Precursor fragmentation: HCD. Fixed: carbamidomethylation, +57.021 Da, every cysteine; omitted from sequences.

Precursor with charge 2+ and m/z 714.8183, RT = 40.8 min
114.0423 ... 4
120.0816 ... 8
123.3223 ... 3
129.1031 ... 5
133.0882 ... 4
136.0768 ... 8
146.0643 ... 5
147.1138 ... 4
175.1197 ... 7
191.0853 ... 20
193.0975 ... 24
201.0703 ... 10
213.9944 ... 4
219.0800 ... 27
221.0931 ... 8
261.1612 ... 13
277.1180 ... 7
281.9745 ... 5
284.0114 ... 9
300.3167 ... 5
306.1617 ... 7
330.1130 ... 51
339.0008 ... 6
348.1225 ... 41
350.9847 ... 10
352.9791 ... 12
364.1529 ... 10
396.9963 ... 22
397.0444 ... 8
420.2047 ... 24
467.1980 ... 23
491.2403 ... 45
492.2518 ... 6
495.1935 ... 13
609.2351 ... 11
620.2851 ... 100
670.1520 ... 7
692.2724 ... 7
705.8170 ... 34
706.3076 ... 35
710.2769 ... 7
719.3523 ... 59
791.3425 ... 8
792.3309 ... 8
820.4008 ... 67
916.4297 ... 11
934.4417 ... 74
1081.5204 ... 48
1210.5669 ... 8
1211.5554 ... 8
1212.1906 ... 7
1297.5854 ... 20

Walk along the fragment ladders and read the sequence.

The 2+ precursor ion, m/z 714.8183, has neutral mass 1427.622 Da.

For the y series, read from the C-terminus and start from water plus a proton (19.018):
y1 175.1197: +156.1019 = R
y2 306.1617: +131.0420 = M
y3 420.2047: +114.0430 = N
y4 491.2403: +71.0356 = A
y5 620.2851: +129.0448 = E
y6 719.3523: +99.0672 = V
y7 820.4008: +101.0485 = T
y8 934.4417: +114.0409 = N
y9 1081.5204: +147.0787 = F
y10 1210.5669: +129.0465 = E
y11 1297.5854: +87.0185 = S
Delta (MH+ - last y): 131.04 = M

Starting from a proton (1.007), the b series reads from the N-terminus:
b2 219.0800: +218.0727 = a gap that may be A + M(+15.99), or M + S (this step gives no order)
b3 348.1225: +129.0425 = E
b4 495.1935: +147.0710 = F
b5 609.2351: +114.0416 = N
b6 710.2769: +101.0418 = T

The matched peptide is MSEFNTVEANMR, calculated mass 1427.617 Da.

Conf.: confident
Fragment annotation:
y1	175.1197
y2	306.1617
y3	420.2047
y4	491.2403
y5	620.2851
y6	719.3523
y7	820.4008
y8	934.4417
y9	1081.5204
y10	1210.5669
y11	1297.5854
b2	219.0800
b3	348.1225
b4	495.1935
b5	609.2351
b6	710.2769
y8-H2O	916.4297
b2-H2O	201.0703
b3-H2O	330.1130
b6-H2O	692.2724
b7-H2O	791.3425
b7-NH3	792.3309
a2	191.0853
a4	467.1980
p-H2O++	705.8170
p-NH3++	706.3076
int. EF	277.1180
int. SEF	364.1529
Imm-F	120.0816